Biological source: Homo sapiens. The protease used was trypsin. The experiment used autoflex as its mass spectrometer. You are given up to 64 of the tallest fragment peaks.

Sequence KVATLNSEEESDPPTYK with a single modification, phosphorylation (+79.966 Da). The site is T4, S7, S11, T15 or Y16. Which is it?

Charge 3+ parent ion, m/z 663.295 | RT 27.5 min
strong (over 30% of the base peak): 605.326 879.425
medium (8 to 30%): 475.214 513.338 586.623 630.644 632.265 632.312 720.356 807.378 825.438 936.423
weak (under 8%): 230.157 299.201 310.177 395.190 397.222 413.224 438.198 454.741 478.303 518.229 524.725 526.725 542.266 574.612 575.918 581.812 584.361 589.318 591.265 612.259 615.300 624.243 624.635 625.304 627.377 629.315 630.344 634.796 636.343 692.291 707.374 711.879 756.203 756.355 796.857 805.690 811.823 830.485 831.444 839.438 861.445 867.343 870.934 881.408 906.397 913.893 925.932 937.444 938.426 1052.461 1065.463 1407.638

Supporting ion data: b5 at 513.338 and b6 at 627.377. Fit: S7, not T4. Putting the modification on S7 matches y7 at 807.378, y8 at 936.423 and y9 at 1065.463; putting it on S11 does not. For y5 at 605.326, y6 at 720.356 and y7 at 807.378, S7 gives a match and placement on T15 gives none. Modification site S7, peptide KVATLNS(+79.97)EEESDPPTYK.

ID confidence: 0.99
Peak annotations: 310.18 is y2 | 395.19 is y7-H2O²⁺ | 413.22 is b8-H3PO4²⁺ | 513.34 is b5 | 518.23 is b9-NH3²⁺ | 524.73 is y9-NH3²⁺ | 542.27 is b10-H3PO4²⁺ | 591.27 is b10²⁺ | 605.33 is y5 | 627.38 is b6 | 630.64 is parent-H3PO4³⁺ | 632.27 is y11-H3PO4²⁺ | 692.29 is b12²⁺ | 720.36 is y6 | 807.38 is y7 | 825.44 is b8-H3PO4 | 881.41 is y16-H3PO4²⁺ | 906.40 is b8-NH3 | 936.42 is y8 | 1052.46 is b9 | 1065.46 is y9